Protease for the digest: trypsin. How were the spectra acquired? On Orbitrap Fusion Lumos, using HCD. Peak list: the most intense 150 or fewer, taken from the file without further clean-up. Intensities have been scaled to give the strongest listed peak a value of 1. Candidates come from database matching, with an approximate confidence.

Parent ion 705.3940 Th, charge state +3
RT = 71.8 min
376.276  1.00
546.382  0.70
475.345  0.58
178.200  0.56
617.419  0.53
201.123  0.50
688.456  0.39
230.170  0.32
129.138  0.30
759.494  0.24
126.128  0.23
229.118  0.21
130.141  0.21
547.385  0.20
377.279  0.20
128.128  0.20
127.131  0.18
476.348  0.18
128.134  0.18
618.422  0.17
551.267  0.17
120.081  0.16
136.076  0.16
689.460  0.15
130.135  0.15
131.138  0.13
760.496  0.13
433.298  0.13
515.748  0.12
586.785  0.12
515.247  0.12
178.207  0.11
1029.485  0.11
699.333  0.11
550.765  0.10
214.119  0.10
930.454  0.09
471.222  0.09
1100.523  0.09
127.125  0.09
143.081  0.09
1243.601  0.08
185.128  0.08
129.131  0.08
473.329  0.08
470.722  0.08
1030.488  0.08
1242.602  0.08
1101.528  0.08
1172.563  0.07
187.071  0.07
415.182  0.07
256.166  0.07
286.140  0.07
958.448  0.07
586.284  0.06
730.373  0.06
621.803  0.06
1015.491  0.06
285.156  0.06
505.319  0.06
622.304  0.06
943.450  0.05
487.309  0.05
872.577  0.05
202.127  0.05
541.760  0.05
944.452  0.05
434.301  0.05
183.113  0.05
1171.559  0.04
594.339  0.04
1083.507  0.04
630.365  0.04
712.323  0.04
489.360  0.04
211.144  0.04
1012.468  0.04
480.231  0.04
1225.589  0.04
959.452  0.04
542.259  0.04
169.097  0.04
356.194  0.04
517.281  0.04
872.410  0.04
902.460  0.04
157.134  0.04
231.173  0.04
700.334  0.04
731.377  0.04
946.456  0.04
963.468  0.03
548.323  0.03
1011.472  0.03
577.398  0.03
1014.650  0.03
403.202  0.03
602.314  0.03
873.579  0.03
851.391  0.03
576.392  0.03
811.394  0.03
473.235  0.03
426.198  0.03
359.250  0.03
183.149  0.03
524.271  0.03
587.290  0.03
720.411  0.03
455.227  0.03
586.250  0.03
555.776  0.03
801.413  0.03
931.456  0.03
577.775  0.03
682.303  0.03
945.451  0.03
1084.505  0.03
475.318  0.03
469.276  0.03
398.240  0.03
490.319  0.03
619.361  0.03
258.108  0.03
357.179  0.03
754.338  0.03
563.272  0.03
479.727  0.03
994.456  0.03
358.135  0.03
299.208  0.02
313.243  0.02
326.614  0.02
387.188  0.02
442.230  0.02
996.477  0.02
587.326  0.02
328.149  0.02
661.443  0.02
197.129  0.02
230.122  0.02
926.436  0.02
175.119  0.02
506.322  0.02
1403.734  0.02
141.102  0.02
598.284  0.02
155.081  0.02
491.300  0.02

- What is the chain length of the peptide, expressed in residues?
  Peptide length = 21 residues.

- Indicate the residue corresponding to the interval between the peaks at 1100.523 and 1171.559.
  A gap of 71.036 fits alanine (A), residue mass 71.037.

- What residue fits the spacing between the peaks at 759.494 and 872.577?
  The residue matching the gap of 113.083 is leucine or isoleucine (L/I), residue mass 113.084.

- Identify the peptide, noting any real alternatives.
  {"DIGEGNLSTAAAAALAAAAVK(tmt)": 0.99}

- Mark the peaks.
  376.276 (y1), 546.382 (y3), 475.345 (y2), 617.419 (y4), 201.123 (a2), 688.456 (y5), 230.170 (whole tag), 129.138 (reporter ion), 759.494 (y6), 126.128 (reporter ion), 229.118 (b2), 130.141 (reporter ion), 547.385 (y3+i), 377.279 (y1+i), 128.128 (reporter ion), 127.131 (reporter ion), 476.348 (y2+i), 128.134 (reporter ion), 618.422 (y4+i), 689.460 (y5+i), 130.135 (reporter ion), 131.138 (reporter ion), 760.496 (y6+i), 1029.485 (b11), 699.333 (b7), 214.119 (internal AAA), 930.454 (a10), 1100.523 (b12), 127.125 (reporter ion), 143.081 (internal AA), 1243.601 (b14+i), 185.128 (internal AL), 129.131 (reporter ion), 1030.488 (b11+i), 1242.602 (b14), 1101.528 (b12+i), 187.071 (internal GE), 415.182 (b4), 256.166 (internal AAL), 286.140 (b3), 958.448 (b10), 285.156 (internal GNL), 872.577 (y7), 202.127 (a2+i), 1171.559 (b13), 1012.468 (b11-NH3), 959.452 (b10+i), 157.134 (internal AL-CO), 231.173 (whole tag+i), 700.334 (b7+i), 1011.472 (b11-H2O), 1014.650 (y9), 873.579 (y7+i), 359.250 (y1-NH3), 586.250 (b6), 931.456 (a10+i), 682.303 (b7-NH3), 357.179 (internal IGEG), 358.135 (internal GEGN), 387.188 (a4), 230.122 (b2+i)